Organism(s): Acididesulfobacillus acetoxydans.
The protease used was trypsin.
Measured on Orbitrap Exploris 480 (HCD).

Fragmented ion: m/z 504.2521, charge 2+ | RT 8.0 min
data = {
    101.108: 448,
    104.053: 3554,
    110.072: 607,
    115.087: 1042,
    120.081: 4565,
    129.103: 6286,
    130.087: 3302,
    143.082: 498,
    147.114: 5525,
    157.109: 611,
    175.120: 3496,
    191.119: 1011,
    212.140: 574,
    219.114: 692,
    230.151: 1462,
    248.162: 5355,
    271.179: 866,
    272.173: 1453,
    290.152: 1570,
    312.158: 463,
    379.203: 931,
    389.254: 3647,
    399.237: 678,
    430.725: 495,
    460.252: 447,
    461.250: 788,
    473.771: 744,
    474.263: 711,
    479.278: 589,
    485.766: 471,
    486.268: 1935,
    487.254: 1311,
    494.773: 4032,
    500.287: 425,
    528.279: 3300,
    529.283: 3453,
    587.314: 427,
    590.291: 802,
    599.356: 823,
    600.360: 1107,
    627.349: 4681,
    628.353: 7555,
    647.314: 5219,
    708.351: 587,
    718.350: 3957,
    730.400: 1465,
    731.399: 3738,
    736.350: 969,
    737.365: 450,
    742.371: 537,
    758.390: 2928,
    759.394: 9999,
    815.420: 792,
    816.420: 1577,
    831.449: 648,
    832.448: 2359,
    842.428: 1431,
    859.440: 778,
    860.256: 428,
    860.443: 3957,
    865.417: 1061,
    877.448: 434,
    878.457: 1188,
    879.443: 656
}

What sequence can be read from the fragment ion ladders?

Neutral mass 1006.490 Da (precursor m/z 504.2521, 2+).

From the C-terminus, the y series, with water plus one proton (19.018) as its origin:
y1 175.120: +156.102 = R
y ion 461.250: +286.130 = a gap of unknown composition
y ion 590.291: +129.041 = E
y ion 647.314: +57.023 = G
y ion 718.350: +71.036 = A
y ion 865.417: +147.067 = F
The last y ion falls 142.08 short of MH+, which corresponds to maybe A + A

b series, N-terminal end first, starting from the mass of a proton (1.007):
b2 143.082: +142.075 = maybe A + A
b3 290.152: +147.070 = F

Putting the steps together: [142.075 Da]FAGE[286.130 Da]R. This is not a full sequence.

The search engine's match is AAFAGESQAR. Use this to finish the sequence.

142.075: AA, 142.074 by calculation
286.130: SQA, 286.128 by calculation
The whole peptide comes to 1006.483 Da, against 1006.490 measured.

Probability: 99%
Peaks accounted for: [(647.314, "y6"), (120.081, "Imm-F"), (718.350, "y7"), (175.120, "y1"), (290.152, "b3"), (865.417, "y8"), (115.087, "a2"), (590.291, "y5"), (461.250, "y4"), (157.109, "y1-H2O"), (143.082, "b2")]